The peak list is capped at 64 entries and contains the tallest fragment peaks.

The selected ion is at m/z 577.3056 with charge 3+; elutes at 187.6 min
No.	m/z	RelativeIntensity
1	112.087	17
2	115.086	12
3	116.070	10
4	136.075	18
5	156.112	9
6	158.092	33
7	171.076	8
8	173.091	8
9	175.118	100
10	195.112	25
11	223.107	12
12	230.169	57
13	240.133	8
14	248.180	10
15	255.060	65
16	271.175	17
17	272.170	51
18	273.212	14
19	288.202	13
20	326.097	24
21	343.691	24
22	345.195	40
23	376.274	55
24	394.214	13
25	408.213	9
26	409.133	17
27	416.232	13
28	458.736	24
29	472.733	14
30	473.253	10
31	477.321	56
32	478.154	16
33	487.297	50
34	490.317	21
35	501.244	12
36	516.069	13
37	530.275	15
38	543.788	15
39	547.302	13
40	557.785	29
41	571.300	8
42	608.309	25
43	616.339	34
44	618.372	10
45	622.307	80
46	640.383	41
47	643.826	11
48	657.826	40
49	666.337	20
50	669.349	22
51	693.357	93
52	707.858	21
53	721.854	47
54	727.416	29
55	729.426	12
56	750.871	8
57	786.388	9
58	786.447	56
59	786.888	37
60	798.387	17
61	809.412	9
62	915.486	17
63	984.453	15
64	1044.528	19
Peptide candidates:
1) [TMT6plex]-DAGGREEGLEAQLR | 99%
Mods: a TMT 6/10/11-plex tag on the N-terminus
Elemental formula: C68[13C]4H121N22[15N]O26
Calculated mass: 1728.8958 Da
Precursor mass error: -0.5 ppm
Share of listed intensity explained: 55%
Backbone bonds with an ion: 13 of 13
Source protein: Flagellar associated protein (CHLRE_05g245701v5, A0A2K3DS96)
Residues: 739-752
Measured neutral mass: 1728.895 Da
Fragment matches:
* 175.118 = y1
* 288.202 = y2
* 487.297 = y4
* 616.339 = y5
* 729.426 = y6
* 786.447 = y7
* 915.486 = y8
* 1044.528 = y9
* 693.357 = y13++
* 345.195 = b1
* 416.232 = b2
* 473.253 = b3
* 530.275 = b4
* 343.691 = b5++
* 408.213 = b6++
* 472.733 = b7++
* 501.244 = b8++
* 557.785 = b9++
* 622.307 = b10++
* 657.826 = b11++
* 721.854 = b12++
* 158.092 = y1-NH3
* 271.175 = y2-NH3
* 669.349 = b5-NH3
* 798.387 = b6-NH3
* 984.453 = b8-NH3
* 571.300 = prec-H2O+++
* 112.087 = imm. R-NH3
* 230.169 = whole tag

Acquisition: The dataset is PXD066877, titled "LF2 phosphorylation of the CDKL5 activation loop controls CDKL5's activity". The sample was sourced from Chlamydomonas reinhardtii. Flagella proteins separated by SDS-PAGE, in-gel trypsin digestion, TMT 6-plex labelling, high-pH reversed-phase fractionation (8 fractions) or Fe-NTA phosphopeptide enrichment; nanoLC C18 on Q Exactive Plus or Orbitrap Fusion. The sample: method: TMT 6-plex, Q Exactive Plus. Digested with trypsin. Fragmentation used: HCD.